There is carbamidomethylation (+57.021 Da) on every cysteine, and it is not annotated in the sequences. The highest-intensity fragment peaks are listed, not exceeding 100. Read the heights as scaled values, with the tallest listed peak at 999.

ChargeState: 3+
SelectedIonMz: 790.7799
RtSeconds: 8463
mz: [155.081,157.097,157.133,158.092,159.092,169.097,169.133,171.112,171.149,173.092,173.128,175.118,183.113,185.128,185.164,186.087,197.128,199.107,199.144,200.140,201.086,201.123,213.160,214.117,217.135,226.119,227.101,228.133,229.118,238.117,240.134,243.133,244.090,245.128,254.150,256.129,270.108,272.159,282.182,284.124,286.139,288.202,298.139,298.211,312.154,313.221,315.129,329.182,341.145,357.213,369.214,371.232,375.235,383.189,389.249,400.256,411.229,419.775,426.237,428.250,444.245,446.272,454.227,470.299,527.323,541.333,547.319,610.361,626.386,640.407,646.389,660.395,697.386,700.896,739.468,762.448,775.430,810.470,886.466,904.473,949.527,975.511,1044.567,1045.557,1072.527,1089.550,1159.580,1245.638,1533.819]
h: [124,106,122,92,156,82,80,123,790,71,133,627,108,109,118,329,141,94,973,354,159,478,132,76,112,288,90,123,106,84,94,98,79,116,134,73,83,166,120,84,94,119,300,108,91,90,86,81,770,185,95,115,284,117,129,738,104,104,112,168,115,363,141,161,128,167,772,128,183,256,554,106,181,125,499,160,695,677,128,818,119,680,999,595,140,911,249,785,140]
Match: VVVTGLGIVSSIGVNAEEVTASLR (99%)
Mods: none
Molecular formula: C103H180N28O35
Calculated monoisotopic mass: 2369.3166 Da
Bonds covered: 15 of 23
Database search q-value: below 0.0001
Protein: 3-oxoacyl-[acyl-carrier-protein] synthase 1 (fabB, Q5LKE1)
Position in protein: 4-27
Neutral mass: 2369.318 Da
Order not shown by the fragments: T4-G7, V9-I12, G13-V14
Peaks accounted for:
b2	199.144
y10	1089.550
y8	904.473
a2	171.149
y12	1245.638
y5	547.319
y7	775.430
y9	975.511
y1	175.118
y6	646.389
b8	739.468
y4	446.272
int. NA	186.087
y3	375.235
int. VVTG	357.213
b7	626.386
int. AE	201.086
y10-NH3	1072.527
int. IV	213.160
y8-H2O	886.466
int. TA-H2O	155.081
int. GL	171.112
int. GLG	228.133
y2	288.202
int. IV-CO	185.164
b3	298.211
int. EV	229.118
int. GV	157.097
y1-NH3	158.092
int. NAE	315.129
int. TGLG	329.182
int. VN	214.117
int. TA	173.092
Probable second peptide in the scan: ISAKPAEIPQDIALELAKLDPGETSLALTR, 4+, precursor 790.94. Ions: b2 201.123, b3 272.159, y3 389.249, b4 400.256, b7 697.386, b8 810.470, y10 1044.567

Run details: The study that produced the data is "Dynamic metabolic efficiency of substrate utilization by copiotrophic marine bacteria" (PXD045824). The study's record names Alteromonas macleodii and Ruegeria pomeroyi DSS-3. The sample: strain: DSS-3; material: cells; medium: acetate. The protease used was trypsin. The peptides were measured on Orbitrap Fusion.